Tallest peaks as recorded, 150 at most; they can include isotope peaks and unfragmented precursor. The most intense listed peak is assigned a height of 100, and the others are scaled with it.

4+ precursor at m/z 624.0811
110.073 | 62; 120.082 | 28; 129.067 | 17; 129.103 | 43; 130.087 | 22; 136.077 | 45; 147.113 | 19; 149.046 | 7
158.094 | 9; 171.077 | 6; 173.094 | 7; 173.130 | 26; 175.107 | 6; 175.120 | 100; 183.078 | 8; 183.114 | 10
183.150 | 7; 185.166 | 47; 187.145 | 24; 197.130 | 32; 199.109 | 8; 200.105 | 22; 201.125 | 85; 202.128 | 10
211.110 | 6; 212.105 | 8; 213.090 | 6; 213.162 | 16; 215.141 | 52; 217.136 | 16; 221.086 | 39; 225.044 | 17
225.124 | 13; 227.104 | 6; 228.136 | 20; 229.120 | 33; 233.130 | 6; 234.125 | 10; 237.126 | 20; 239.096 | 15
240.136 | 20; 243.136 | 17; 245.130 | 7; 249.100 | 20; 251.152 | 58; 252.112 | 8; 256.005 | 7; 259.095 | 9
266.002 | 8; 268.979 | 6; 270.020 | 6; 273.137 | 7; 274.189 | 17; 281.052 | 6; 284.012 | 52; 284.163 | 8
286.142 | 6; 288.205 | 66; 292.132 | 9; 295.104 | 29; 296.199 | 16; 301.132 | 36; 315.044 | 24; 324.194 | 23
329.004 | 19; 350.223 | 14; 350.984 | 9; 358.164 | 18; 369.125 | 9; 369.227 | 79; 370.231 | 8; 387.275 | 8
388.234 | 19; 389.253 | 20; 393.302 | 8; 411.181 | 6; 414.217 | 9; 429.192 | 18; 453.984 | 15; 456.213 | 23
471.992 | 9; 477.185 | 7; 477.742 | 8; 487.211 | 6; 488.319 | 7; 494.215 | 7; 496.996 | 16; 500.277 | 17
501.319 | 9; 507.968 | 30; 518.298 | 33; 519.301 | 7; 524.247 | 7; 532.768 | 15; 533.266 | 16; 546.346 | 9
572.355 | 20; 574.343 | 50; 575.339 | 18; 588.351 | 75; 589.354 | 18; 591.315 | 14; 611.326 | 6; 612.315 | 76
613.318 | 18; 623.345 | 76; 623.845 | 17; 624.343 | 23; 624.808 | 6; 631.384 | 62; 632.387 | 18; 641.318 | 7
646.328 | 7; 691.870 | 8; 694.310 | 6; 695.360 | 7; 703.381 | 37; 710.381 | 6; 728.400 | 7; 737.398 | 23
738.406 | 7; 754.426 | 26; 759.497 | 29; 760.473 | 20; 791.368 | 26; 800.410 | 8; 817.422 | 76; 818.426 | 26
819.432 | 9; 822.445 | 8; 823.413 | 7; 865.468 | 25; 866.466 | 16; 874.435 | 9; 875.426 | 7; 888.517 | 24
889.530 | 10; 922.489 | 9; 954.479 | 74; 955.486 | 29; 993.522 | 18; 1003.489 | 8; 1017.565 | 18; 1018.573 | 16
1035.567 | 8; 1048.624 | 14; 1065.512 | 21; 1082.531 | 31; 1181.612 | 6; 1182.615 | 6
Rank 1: ELVLHYQQTSLVQHNDSLNVR - 99%
Modified residues: none; Share of listed intensity explained: 33%; Bonds covered: 11 of 20; Protein match: Phosphatidylinositol 3-kinase regulatory subunit gamma (PIK3R3, Q92569); Residues: 427-447; Protein's organism: Homo sapiens; Measured neutral mass: 2492.295 Da
Peak labels:
y1	175.12
y2	274.19
y3	388.23
y4	501.32
y5	588.35
y6	703.38
y7	817.42
y8	954.48
y8²⁺	477.74
y9	1082.53
y10	1181.61
y10²⁺	591.32
b2	243.14
y1-NH3	158.09
y9-NH3	1065.51
y9-H2O²⁺	532.77
y9-NH3²⁺	533.27
b2-H2O	225.12
b3-H2O	324.19
b5-H2O	574.34
b6-H2O	737.40
b7-H2O	865.47
b8-H2O	993.52
a2	215.14
int VLH	350.22
int LHY	414.22
int HYQ	429.19
imm H	110.07
imm Y	136.08
y5 13C	589.35
b6-H2O 13C	738.41
y7 13C	818.43
y7 13C2	819.43
b7-H2O 13C	866.47
y8 13C	955.49
y10 13C	1182.62

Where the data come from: The sample was taken from Homo sapiens. Enzyme: trypsin. Fragmentation used: HCD.